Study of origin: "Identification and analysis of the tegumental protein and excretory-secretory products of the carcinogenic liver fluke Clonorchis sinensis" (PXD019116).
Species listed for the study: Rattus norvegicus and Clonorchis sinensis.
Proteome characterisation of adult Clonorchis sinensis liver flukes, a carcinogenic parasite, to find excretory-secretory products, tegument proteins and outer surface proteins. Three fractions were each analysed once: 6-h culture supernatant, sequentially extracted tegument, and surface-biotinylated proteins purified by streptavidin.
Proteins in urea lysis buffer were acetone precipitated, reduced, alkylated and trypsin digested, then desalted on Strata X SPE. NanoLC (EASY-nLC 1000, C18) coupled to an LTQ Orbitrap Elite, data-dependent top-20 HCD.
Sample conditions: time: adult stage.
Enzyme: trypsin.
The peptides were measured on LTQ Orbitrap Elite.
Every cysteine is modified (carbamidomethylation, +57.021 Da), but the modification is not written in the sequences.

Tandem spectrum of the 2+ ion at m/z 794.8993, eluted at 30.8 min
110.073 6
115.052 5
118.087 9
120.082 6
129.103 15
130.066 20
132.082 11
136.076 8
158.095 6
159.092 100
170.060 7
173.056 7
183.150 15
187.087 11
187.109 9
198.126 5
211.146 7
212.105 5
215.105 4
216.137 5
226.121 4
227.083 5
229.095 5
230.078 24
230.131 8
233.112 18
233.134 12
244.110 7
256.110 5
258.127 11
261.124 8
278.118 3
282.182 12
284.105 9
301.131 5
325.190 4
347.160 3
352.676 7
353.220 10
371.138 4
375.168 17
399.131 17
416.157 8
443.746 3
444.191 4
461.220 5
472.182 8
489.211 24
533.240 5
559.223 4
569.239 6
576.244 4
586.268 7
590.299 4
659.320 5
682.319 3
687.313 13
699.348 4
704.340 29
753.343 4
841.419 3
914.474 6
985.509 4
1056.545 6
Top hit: KSPYNNPIAAWGGDV
Assignment confidence: 99%
Also possible: none
Elemental formula: C72H105N19O22
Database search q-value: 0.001
Source protein: glutathione transferase (CSKR_110693, A0A8T1LZY7)
Organism: Clonorchis sinensis
Measured neutral mass: 1587.784 Da
Order not shown by the fragments: K1-S2, P3-N5, P7-I8
Peak labels:
110.073 6 unknown
115.052 5 unknown
118.087 9 y1
120.082 6 unknown
129.103 15 unknown
130.066 20 unknown
132.082 11 unknown
136.076 8 imm(Y)
158.095 6 unknown
159.092 100 imm(W)
170.060 7 unknown
173.056 7 unknown
183.150 15 unknown
187.087 11 unknown
187.109 9 unknown
198.126 5 b2-H2O
211.146 7 unknown
212.105 5 unknown
215.105 4 y2-H2O
216.137 5 b2
226.121 4 unknown
227.083 5 unknown
229.095 5 unknown
230.078 24 int. GGD
230.131 8 unknown
233.112 18 y2
233.134 12 unknown
244.110 7 unknown
256.110 5 unknown
258.127 11 unknown
261.124 8 unknown
278.118 3 unknown
282.182 12 int. PIA
284.105 9 unknown
301.131 5 int. WGG
325.190 4 int. NPI
347.160 3 y4
352.676 7 unknown
353.220 10 int. PIAA
371.138 4 unknown
375.168 17 int. PYN
399.131 17 unknown
416.157 8 int. WGGD
443.746 3 unknown
444.191 4 unknown
461.220 5 unknown
472.182 8 unknown
489.211 24 int. PYNN
533.240 5 y5
559.223 4 unknown
569.239 6 unknown
576.244 4 unknown
586.268 7 y6-H2O
590.299 4 b5
659.320 5 unknown
682.319 3 unknown
687.313 13 b6-NH3
699.348 4 int. PYNNPI
704.340 29 b6
753.343 4 unknown
841.419 3 unknown
914.474 6 b8
985.509 4 b9
1056.545 6 b10